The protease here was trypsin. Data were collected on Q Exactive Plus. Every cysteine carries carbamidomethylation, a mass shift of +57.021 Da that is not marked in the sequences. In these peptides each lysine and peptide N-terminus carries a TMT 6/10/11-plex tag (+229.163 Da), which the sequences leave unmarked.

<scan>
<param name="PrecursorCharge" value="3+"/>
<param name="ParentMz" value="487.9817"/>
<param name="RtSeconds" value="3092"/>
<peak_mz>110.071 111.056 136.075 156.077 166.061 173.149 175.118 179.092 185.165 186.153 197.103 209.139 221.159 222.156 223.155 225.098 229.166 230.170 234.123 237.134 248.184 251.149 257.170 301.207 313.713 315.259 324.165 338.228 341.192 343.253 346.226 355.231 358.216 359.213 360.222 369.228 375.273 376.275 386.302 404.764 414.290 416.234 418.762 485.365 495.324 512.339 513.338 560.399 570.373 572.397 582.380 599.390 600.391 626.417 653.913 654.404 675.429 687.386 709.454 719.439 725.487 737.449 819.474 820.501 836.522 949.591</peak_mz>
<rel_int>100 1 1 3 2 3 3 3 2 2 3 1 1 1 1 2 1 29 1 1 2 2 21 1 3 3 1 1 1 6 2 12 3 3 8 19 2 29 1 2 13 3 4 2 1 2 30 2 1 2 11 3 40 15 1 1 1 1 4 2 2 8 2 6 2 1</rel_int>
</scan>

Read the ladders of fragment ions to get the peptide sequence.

Precursor (3+) at m/z 487.9817: neutral mass 1460.923 Da.

y series read C-terminus first; origin at water plus a proton (19.018):
y1 376.275: +357.257 = K(+229.16)
y2 513.338: +137.063 = H
y3 626.417: +113.079 = L/I
y4 725.487: +99.070 = V
Remainder from the last y ion to MH+: 736.44 = a stretch of undetermined residues

b series (read from the N-terminus; start 1.007, a proton):
b1 343.253: +342.246 = L/I with the terminal +229.16
b2 414.290: +71.037 = A
b4 600.391: +186.101 = a mass that would fit S + V
b5 737.449: +137.058 = H
b6 836.522: +99.073 = V
From the last b ion up to MH+ less water: 607.40 = a stretch of undetermined residues

Result: LA[186.101]HVLHK, incomplete where a mass is shown. L stands for leucine or isoleucine, which have the same mass.

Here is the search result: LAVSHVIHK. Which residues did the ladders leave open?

The gap of 186.101 is VS, calculated 186.100.
Its calculated mass is 1460.923 Da, and the precursor gives 1460.923.

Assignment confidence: very strong, 99%
What each peak is: 376.275 (y1); 513.338 (y2); 257.170 (y2(2+)); 626.417 (y3); 313.713 (y3(2+)); 725.487 (y4); 343.253 (b1); 414.290 (b2); 600.391 (b4); 737.449 (b5); 369.228 (b5(2+)); 836.522 (b6); 418.762 (b6(2+)); 495.324 (y2-H2O); 582.380 (b4-H2O); 719.439 (b5-H2O); 360.222 (b5-H2O(2+)); 315.259 (a1); 485.365 (a3); 572.397 (a4); 709.454 (a5); 197.103 (internal SH-CO); 209.139 (internal HV-CO); 223.155 (internal IH-CO); 225.098 (internal SH); 237.134 (internal HV); 251.149 (internal IH); 324.165 (internal VSH); 110.071 (H immonium); 230.170 (cleaved tag)